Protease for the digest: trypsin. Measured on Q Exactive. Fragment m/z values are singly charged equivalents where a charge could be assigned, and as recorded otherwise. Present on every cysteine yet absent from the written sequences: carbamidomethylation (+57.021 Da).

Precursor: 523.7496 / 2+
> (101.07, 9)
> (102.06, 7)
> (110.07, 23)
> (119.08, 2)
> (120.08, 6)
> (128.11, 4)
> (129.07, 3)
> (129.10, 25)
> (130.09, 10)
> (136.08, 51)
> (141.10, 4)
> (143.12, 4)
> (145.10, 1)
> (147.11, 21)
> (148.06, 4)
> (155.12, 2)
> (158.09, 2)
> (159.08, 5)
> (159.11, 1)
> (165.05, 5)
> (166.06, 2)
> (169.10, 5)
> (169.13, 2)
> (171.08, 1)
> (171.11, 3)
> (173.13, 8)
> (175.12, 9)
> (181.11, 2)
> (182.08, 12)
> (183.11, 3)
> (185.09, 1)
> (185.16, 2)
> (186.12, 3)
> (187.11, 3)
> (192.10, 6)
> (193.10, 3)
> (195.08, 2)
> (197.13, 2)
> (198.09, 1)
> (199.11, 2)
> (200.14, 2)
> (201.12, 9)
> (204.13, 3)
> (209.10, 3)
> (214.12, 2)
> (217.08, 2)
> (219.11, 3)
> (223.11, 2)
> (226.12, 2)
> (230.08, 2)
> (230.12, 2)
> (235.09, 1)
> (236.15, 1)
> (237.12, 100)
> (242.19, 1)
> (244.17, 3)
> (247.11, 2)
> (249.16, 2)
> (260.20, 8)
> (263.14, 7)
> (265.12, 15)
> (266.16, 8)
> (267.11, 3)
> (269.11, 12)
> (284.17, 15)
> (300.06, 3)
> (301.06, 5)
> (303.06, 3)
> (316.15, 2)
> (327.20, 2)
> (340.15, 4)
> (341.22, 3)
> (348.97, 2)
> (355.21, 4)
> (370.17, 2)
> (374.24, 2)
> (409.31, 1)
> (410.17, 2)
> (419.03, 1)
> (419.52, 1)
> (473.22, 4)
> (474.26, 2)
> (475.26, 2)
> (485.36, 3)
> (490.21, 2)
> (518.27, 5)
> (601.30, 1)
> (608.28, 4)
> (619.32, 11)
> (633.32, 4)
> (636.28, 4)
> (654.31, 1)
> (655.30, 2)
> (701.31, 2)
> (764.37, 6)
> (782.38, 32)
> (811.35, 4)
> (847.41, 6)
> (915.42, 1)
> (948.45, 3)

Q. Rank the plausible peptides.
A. TYYTYAHK - high, 99%

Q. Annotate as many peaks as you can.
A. immonium H 110.07, y1-H2O 129.10, y1-NH3 130.09, immonium Y 136.08, y1 147.11, int AH-CO 181.11, int AH 209.10, a2 237.12, b2-H2O 247.11, b2 265.12, y2-H2O 266.16, y2 284.17, y3 355.21, b3-H2O 410.17, int TYAH 473.22, y4 518.27, y5-H2O 601.30, y5 619.32, y6-H2O 764.37, y6 782.38

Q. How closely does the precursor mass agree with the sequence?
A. Compared with the calculated m/z (523.7507), the error amounts to -2.1 ppm.